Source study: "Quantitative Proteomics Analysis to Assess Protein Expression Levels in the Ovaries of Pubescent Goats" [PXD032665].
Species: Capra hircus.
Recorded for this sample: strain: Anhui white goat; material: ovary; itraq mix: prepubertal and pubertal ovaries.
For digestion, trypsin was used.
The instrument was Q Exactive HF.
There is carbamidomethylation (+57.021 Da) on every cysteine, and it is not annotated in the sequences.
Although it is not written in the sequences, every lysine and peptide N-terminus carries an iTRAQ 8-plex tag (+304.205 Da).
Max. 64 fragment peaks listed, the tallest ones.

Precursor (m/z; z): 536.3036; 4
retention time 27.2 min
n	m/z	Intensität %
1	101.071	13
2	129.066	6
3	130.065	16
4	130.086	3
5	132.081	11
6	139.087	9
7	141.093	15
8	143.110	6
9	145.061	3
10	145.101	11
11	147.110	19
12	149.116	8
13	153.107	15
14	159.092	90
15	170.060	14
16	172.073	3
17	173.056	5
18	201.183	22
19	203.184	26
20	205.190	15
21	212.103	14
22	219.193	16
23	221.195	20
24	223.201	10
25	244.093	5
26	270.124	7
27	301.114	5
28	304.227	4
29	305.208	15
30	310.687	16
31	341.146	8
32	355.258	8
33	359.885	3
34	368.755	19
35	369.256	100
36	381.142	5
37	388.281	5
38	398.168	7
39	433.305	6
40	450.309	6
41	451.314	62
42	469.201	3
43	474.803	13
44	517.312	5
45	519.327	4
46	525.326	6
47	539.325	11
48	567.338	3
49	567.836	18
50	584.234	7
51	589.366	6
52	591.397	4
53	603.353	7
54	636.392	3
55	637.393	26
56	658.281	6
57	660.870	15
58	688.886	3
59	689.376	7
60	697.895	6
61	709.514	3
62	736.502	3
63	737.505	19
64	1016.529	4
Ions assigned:
451.314 y1 +K
637.393 y2 +W
737.505 b1 +K
369.256 b1^2
474.803 b3^2 +PN
539.325 b4^2 +E
567.836 b5^2 +G
603.353 b6^2 +A
660.870 b7^2 +D
689.376 b8^2 +G
433.305 y1-18
310.687 y2-17^2
709.514 a1
129.066 internal-GA
145.061 internal-DG-28
173.056 internal-DG
212.103 internal-PN
244.093 internal-NE
301.114 internal-NEG
469.201 internal-PNEGA
101.071 imm(Q)
159.092 imm(W)
305.208 tag ion
Proposed sequence: KPNEGADGQWK
Chance of being right: 99%
Modifications: only the fixed ones
Elemental formula: C74[13C]21H152N25[15N]3O27
Calculated monoisotopic mass: 2141.1997 Da
Precursor error: -6.7 ppm
Intensity explained: 55%
Bonds covered: 9 of 10
Order not shown by the fragments: P2-N3